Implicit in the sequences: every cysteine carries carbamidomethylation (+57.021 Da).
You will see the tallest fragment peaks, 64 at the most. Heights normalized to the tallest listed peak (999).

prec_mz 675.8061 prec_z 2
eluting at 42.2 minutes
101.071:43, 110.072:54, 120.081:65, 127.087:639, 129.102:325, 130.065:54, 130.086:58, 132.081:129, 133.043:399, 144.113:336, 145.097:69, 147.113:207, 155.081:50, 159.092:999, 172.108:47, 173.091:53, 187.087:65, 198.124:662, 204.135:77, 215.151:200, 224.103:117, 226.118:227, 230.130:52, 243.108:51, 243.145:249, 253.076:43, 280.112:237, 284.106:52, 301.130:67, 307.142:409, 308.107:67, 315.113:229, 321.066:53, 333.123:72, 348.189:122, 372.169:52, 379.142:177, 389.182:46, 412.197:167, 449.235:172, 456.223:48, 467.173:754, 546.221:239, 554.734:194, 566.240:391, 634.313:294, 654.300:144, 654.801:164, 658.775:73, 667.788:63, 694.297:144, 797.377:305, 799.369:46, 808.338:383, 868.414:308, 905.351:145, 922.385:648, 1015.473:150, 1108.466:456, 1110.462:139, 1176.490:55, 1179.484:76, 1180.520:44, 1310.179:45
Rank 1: [+43.0058]-KAWNNQVCCK (secure)
PTMs: carbamylation on the N-terminus | Share of listed intensity explained: 58% | Protein match: Host cell factor 1 (HCFC1, P51610) | Position in protein: 345-354 | Species: Homo sapiens | Measured neutral mass: 1349.598 Da | Order not fixed by the main ion series: none
Interpreted peaks: {"immonium Q": 101.071, "y1-H2O": 129.102, "y1-NH3": 130.086, "immonium C(cam)": 133.043, "a1": 144.113, "y1": 147.113, "immonium W": 159.092, "b1": 172.108, "a2": 215.151, "b2-NH3": 226.118, "internal-NQ": 243.108, "b2": 243.145, "internal-WN": 301.130, "y2": 307.142, "internal-CC": 321.066, "b3-NH3": 412.197, "y3": 467.173, "y8-NH3^2": 546.221, "y8^2": 554.734, "y4": 566.240, "y5": 694.297, "y6": 808.338, "y7-NH3": 905.351, "y7": 922.385, "y8": 1108.466, "y9": 1179.484}
Probable second peptide in the scan: ATCFAYGQTGSGK (2+), giving b2 173.091, y2 204.135, b3 333.123, y4 348.189, y5 449.235, y7 634.313, y8 797.377, y9 868.414

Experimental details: Sample: Homo sapiens. Sample conditions: strain: LoVo. Enzyme: trypsin. Which fragmentation method? HCD.